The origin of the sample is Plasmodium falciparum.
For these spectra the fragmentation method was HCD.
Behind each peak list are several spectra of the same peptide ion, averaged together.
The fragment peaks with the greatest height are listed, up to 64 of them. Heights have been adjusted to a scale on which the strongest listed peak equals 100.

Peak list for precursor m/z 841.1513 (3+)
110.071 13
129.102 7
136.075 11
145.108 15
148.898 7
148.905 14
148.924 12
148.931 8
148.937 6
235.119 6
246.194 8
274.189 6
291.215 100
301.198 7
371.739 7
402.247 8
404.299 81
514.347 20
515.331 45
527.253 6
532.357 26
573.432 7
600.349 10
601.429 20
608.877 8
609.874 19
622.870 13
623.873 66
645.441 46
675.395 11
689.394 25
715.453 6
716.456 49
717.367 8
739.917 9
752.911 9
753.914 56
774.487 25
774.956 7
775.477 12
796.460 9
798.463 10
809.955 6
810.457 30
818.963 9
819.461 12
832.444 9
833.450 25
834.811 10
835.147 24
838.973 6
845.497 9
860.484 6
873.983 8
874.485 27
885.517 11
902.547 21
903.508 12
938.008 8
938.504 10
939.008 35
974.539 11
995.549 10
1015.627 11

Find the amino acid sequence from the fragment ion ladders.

The precursor, m/z 841.1513 with charge state 3+, has neutral mass 2520.432 Da.

y ladder (C-terminus first), start = water + proton (19.018):
y1 291.215: +272.197 = K(+144.10)
y2 404.299: +113.084 = L/I
y3 532.357: +128.058 = Q
y4 645.441: +113.084 = L/I
y5 774.487: +129.046 = E
y6 902.547: +128.060 = Q
y7 1015.627: +113.080 = L/I
The whole peptide (MH+) lies 1505.81 above the last y ion, matching a gap that this step does not resolve

b series, reading in from the N-terminus, initial value a proton (1.007):
b? 601.429: +600.422 = a gap that this step does not resolve
b? 716.456: +115.027 = D
b? 845.497: +129.041 = E
b? 974.539: +129.042 = E

Between the cleavages of b 974.539 and y 1015.627, by the precursor mass: 532.28 = a gap that this step does not resolve

Combined: (600.422 Da)DEE(532.28 Da)LQELQLK[+144.1021]. These steps give only the mass of each gap. L = Leu or Ile.

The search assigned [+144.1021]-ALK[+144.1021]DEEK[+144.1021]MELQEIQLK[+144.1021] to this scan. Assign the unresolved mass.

600.422: [+144.1021]-ALK[+144.1021], 600.420 by calculation
532.28: K[+144.1021]ME, 532.280 by calculation
Total: 2520.432 Da calculated, 2520.432 Da from the precursor.

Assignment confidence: firm
Peak annotations: 291.215 -> y1, 404.299 -> y2, 532.357 -> y3, 645.441 -> y4, 774.487 -> y5, 902.547 -> y6, 1015.627 -> y7, 838.973 -> y11++, 903.508 -> y12++, 601.429 -> b3, 716.456 -> b4, 845.497 -> b5, 974.539 -> b6, 623.873 -> b7++, 689.394 -> b8++, 753.914 -> b9++, 810.457 -> b10++, 874.485 -> b11++, 939.008 -> b12++, 995.549 -> b13++, 274.189 -> y1-NH3, 514.347 -> y3-H2O, 515.331 -> y3-NH3, 885.517 -> y6-NH3, 573.432 -> a3, 835.147 -> p-H2O+++, 402.247 -> internal EK[+144.1021], 145.108 -> whole tag